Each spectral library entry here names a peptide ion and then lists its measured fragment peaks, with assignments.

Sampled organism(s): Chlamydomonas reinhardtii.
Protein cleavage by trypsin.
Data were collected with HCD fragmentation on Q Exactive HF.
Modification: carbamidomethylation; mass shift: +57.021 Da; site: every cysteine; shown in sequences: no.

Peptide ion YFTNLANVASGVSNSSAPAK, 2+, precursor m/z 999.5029
138.055 39
141.102 11
147.112 25 y(1)
158.093 6
168.066 12
169.097 21
171.076 6
175.119 35
183.113 6
185.129 6
186.088 8
186.124 6
187.108 7
188.103 7
198.087 11 internal ASG-H2O
199.181 9
200.139 22 y(2)-H2O
202.083 13
204.086 10
214.119 8
216.098 49 internal ASG
218.149 19 y(2)
226.119 5 internal SGV-H2O
227.177 5
228.133 19
233.091 6
235.107 6
238.121 5
240.134 6 internal APA
244.131 6 internal SGV
249.124 10
272.172 13
283.144 64 a(2)
284.153 9
285.155 15 internal ANV
287.169 5
288.203 16
297.157 6
297.192 12 y(3)-H2O
299.172 16 internal NLA
309.157 8
311.139 34 b(2)
311.171 5 internal TNL-H2O
315.168 8 internal VASG
315.202 100 y(3)
329.182 21 internal TNL
337.152 5
339.167 7
345.156 12 internal FTN-H2O
349.152 6
351.207 12
355.198 7
358.131 5
361.152 5
363.168 9 internal FTN
365.185 6
379.202 9
383.188 5
386.240 24 y(4)
394.177 12 b(3)-H2O
399.152 5
400.221 7 internal TNLA
412.187 15 b(3)
429.171 7
463.199 5
471.219 5
473.273 18 y(5)
476.256 6
481.207 8
498.222 7
499.217 5
502.266 5
560.303 13 y(6)
572.353 7
582.284 5
594.295 8
596.306 6
603.273 5
621.300 5 b(5)-H2O
639.309 6 b(5)
655.282 6
674.343 8 y(7)
675.320 6
693.338 6
753.337 6
761.379 15 y(8)
762.365 8
842.428 21 y(9)-H2O
860.444 5 y(9)
884.407 6
917.469 9 y(10)
1004.510 19 y(11)
1075.534 21 y(12)
1174.611 7 y(13)
1238.661 5
1257.694 6
1288.636 6 y(14)
1289.665 7
1359.682 6 y(15)
1569.827 5
Confidence in the match: very high

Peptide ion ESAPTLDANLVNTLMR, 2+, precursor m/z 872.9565
120.081 39
129.102 28
130.086 10
130.096 7
136.075 22
141.102 13
143.083 6
143.118 9
147.113 12
155.081 10
157.061 6
158.092 30 y(1)-NH3
159.091 6
168.066 8
169.097 18
169.133 9
171.077 7
171.112 73
175.119 100 y(1)
181.061 25
181.097 72
186.086 10
187.072 10
187.144 20
197.128 20
199.071 39 b(2)-H2O
199.108 69
200.139 10
212.102 10
215.139 20
217.081 8 b(2)
224.104 19
226.118 10
227.102 9
238.118 8
240.099 8
242.113 8
242.152 7
243.133 8
243.676 7
252.135 7 internal APT-H2O
254.113 10
270.108 14 b(3)-H2O
270.146 10 internal APT
272.171 32
288.204 7
294.181 18
299.171 11 internal ANL
301.113 18 internal DAN
303.175 12
306.158 14 y(2)
312.156 10
339.166 10
360.687 7
367.165 9 b(4)-H2O
372.171 10
397.218 8
414.197 11 internal LDAN
427.218 32 internal PTLD
450.199 15
485.175 10
485.345 14
498.256 8 internal PTLDA
520.292 12 y(4)
595.299 12
617.302 11 y(5)-NH3
634.331 23 y(5)
733.406 39 y(6)
753.250 9
846.485 28 y(7)
847.474 8
960.529 43 y(8)
1031.563 73 y(9)
1146.590 52 y(10)
1249.498 10
1259.674 28 y(11)
1360.719 15 y(12)
1454.776 11
1457.783 13 y(13)
1458.775 19 y(13) 13C
Confidence in the match: very high